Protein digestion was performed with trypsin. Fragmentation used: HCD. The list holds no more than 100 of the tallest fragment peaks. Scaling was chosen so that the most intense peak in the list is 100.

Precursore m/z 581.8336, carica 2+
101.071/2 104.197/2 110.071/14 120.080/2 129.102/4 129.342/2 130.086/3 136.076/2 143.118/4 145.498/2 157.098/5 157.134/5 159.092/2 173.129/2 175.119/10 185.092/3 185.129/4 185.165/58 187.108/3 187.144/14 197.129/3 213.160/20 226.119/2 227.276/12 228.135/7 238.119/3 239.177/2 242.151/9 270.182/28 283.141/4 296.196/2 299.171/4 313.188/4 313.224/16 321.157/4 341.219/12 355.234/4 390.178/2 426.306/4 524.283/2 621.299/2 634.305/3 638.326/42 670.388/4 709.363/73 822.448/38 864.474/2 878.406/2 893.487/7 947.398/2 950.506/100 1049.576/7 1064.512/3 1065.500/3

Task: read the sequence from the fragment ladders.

The neutral mass calculated from the precursor m/z 581.8336 and charge 2+ is 1161.653 Da.

y-ion ladder, read starting at the C-terminus, from H2O plus a proton (19.018):
y1 175.119: +156.101 = R
y ion 524.283: +349.164 = a gap (residues unknown)
y ion 638.326: +114.043 = maybe N, or G + G
y ion 709.363: +71.037 = A
y ion 822.448: +113.085 = L/I
y ion 893.487: +71.039 = A
y ion 950.506: +57.019 = G
y ion 1049.576: +99.070 = V
Intact peptide (MH+) less the final y ion: 113.08 = L/I

Stepping through the b ions from the N-terminus, beginning from a proton (1.007):
b2 213.160: +212.153 = possibly L/I + V (order not shown)
b3 270.182: +57.022 = G
b4 341.219: +71.037 = A

Reading, N- to C-terminus: LVGALA{114.043}{349.164}R (unresolved stretches are given as masses). I and L are not distinguished.

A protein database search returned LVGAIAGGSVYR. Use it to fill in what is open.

- GG: calculated 114.043, observed 114.043
- SVY: calculated 349.164, observed 349.164
Its calculated mass is 1161.651 Da, and the precursor gives 1161.653.

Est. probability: 99%
Assigned peaks: [(129.102, "internal-VG-CO"), (136.076, "Y immonium"), (157.098, "internal-VG"), (157.134, "internal-AI-CO"), (175.119, "y1"), (185.129, "internal-AI"), (185.165, "a2"), (187.108, "internal-SV"), (213.160, "b2"), (228.135, "internal-VGA"), (242.151, "internal-GAI"), (270.182, "b3"), (299.171, "internal-IAGG"), (313.188, "internal-GAIA"), (313.224, "a4"), (321.157, "y2-NH3"), (341.219, "b4"), (524.283, "y4"), (621.299, "y6-NH3"), (638.326, "y6"), (709.363, "y7"), (822.448, "y8"), (893.487, "y9"), (950.506, "y10"), (1049.576, "y11")]